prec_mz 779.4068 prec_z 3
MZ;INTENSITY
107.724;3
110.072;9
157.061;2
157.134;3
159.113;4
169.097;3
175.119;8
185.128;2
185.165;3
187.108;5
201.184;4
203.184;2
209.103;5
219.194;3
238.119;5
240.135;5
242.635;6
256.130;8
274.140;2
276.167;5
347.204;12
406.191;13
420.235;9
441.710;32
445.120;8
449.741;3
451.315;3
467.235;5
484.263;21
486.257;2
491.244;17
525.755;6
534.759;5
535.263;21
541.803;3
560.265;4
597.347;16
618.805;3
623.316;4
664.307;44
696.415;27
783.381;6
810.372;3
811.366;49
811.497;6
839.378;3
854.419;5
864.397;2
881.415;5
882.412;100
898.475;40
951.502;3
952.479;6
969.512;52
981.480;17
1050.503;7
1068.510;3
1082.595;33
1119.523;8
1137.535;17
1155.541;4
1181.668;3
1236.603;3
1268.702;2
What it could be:
#1 (+304.21)-DDEFAVSSVLASDVIHATR (prob. 99%)
Elemental formula: C94[13C]7H162N27[15N]O35 | Mass error: +1.0 ppm | Intensity explained: 72% | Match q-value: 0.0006 | Neutral mass: 2335.199 Da
Ions assigned: 175.119 = y1, 276.167 = y2, 347.204 = y3, 484.263 = y4, 242.635 = y4^2, 597.347 = y5, 696.415 = y6, 898.475 = y8, 449.741 = y8^2, 969.512 = y9, 1082.595 = y10, 541.803 = y10^2, 1181.668 = y11, 1268.702 = y12, 420.235 = b1, 535.263 = b2, 664.307 = b3, 882.412 = b5, 981.480 = b6, 1068.510 = b7, 1155.541 = b8, 467.235 = y4-NH3, 951.502 = y9-H2O, 952.479 = y9-NH3, 864.397 = b5-H2O, 1050.503 = b7-H2O, 1137.535 = b8-H2O, 1236.603 = b9-H2O, 854.419 = a5, 157.134 = int LA-CO, 159.113 = int VS-CO, 169.097 = int VS-H2O, 185.128 = int LA, 187.108 = int VS, 209.103 = int HA, 256.130 = int VSS-H2O, 274.140 = int VSS, 110.072 = imm(H)

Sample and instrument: In terms of species, the sample is from Rattus rattus. Sample conditions: material: INS-1E insulinoma cells; strain: INS-1E. Cleaved with trypsin. Instrument: LTQ Orbitrap Velos (fragmentation by HCD).